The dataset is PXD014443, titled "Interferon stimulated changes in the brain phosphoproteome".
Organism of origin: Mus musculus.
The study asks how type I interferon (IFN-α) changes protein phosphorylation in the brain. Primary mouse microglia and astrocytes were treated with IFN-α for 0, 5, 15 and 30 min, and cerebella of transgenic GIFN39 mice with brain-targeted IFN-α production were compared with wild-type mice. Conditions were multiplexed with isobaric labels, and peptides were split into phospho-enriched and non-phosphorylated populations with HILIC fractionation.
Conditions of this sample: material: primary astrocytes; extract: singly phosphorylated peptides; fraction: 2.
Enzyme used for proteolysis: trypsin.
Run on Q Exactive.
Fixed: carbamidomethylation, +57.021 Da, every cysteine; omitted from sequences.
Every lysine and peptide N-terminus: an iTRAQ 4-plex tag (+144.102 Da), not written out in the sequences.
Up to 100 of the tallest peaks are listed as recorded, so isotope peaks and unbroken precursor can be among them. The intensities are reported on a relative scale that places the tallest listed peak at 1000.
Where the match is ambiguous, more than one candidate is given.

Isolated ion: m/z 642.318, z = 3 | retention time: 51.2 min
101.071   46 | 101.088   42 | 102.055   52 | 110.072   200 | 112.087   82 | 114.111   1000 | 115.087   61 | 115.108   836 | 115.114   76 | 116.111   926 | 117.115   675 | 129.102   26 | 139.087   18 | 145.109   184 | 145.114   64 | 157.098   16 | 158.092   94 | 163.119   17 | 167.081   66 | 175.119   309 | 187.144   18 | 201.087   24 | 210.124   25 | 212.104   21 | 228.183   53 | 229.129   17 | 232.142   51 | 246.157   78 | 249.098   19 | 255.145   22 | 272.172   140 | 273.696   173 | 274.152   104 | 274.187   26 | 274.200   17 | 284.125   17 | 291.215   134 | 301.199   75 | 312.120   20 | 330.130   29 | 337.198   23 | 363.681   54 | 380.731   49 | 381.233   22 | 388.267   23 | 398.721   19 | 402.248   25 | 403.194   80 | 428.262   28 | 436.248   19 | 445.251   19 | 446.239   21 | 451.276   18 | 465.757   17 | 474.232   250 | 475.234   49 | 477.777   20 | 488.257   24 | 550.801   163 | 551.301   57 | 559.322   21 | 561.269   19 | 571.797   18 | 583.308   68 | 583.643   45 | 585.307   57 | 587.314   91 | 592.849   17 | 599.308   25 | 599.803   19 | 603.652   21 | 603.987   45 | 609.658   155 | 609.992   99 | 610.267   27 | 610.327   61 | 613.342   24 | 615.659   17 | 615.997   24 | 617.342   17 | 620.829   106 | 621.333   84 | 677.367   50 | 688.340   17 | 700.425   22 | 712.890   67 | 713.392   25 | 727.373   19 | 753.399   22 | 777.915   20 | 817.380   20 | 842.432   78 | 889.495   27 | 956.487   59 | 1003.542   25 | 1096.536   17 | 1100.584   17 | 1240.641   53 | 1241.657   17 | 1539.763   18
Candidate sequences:
#1 EEAIAS[+79.9663]PNEKQNAR | near certain, 99%
Modifications: phosphorylation on S6
Elemental formula: C71[13C]6H130N23[15N]2O30P
Calculated monoisotopic mass: 1923.9295 Da
Intensity explained: 74%
Backbone bonds with an ion: 11 of 13
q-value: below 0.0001
From protein: Rho GTPase-activating protein 31 (Arhgap31, A6X8Z5)
Order taken from the database: A5-S6, Q11-N12
Assigned peaks: 114.111 [reporter]; 116.111 [reporter]; 115.108 [reporter]; 117.115 [reporter]; 175.119 [y1]; 474.232 [b3]; 145.109 [cleaved tag]; 550.801 [y8(2+)]; 609.658 [prec-98(3+)]; 620.829 [y10-98(2+)]; 274.152 [b1]; 609.992 [prec-98(3+) 13C]; 158.092 [y1-17]; 587.314 [b4]; 621.333 [y10-98(2+) 13C]; 112.087 [imm(R-17)]; 403.194 [b2]; 246.157 [y2]; 115.114 [reporter]; 712.890 [y12-98(2+)]; 610.327 [prec-98(3+) 13C2]; 551.301 [y8(2+) 13C]; 585.307 [y9-98(2+)]; 1240.641 [y10-98]; 102.055 [imm(E)]; 677.367 [y11-98(2+)]; 380.731 [y5(2+)]; 475.234 [b3 13C]; 101.071 [imm(Q)]; 889.495 [y6]; 1003.542 [y7]; 402.248 [int EK]; 713.392 [y12-98(2+) 13C]; 201.087 [int EA]; 488.257 [y4]; 613.342 [int PNEK]; 381.233 [y5(2+) 13C]; 446.239 [a3]; 212.104 [int PN]; 559.322 [a4]; 727.373 [b6-98]; 436.248 [y6-18(2+)]; 445.251 [y6(2+)]; 1100.584 [y8]; 229.129 [y2-17]